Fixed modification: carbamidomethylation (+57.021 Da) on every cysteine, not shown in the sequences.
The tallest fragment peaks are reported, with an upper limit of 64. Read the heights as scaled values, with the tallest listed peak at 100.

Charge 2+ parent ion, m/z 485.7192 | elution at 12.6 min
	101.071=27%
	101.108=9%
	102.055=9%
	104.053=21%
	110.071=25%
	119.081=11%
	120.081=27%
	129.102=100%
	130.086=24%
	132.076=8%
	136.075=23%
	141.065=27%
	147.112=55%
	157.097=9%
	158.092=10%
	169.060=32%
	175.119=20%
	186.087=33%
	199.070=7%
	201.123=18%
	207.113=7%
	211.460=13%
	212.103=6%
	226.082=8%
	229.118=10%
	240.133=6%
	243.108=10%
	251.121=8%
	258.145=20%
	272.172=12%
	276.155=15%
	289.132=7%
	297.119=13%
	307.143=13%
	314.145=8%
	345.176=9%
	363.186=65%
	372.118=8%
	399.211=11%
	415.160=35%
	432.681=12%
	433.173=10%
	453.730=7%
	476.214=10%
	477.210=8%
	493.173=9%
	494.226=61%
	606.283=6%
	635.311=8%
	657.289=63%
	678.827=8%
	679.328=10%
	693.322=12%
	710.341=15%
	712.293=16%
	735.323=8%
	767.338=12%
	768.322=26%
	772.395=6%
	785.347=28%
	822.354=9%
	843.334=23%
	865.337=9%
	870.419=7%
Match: ANQYMSEK (99%)
Modifications: none
Chemical formula: C40H63N11O15S
Calculated monoisotopic mass: 969.4226 Da
Bond coverage: 6 of 7
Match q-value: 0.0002
Source protein: Endophilin-A3-like (LOC116296801, A0A6P8HZC3)
Position in protein: 13-20
Order not fixed by the main ion series: A1-N2
Peak assignments:
  101.071 Imm-Q
  101.108 Imm-K
  102.055 Imm-E
  104.053 Imm-M
  129.102 y1-H2O+
  130.086 y1-NH3+
  136.075 Imm-Y
  147.112 y1+
  158.092 a2+
  169.060 b2-NH3+
  186.087 b2+
  243.108 int(NQ)
  258.145 y2-H2O+
  276.155 y2+
  297.119 b3-NH3+
  314.145 b3+
  345.176 y3-H2O+
  363.186 y3+
  476.214 y4-H2O+
  477.210 b4+
  494.226 y4+
  657.289 y5+
  767.338 y6-H2O+
  768.322 y6-NH3+
  785.347 y6+

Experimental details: Organism(s): Actinia fragacea. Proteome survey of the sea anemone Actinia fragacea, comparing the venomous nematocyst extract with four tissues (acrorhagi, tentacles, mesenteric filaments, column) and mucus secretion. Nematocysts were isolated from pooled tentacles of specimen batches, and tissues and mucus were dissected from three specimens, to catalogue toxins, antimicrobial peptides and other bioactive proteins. Experimental condition: material: nematocysts; extract: SDT buffer protein extract, trypsin digest. The proteins underwent trypsin digestion. Mass spectrometer used: Q Exactive HF.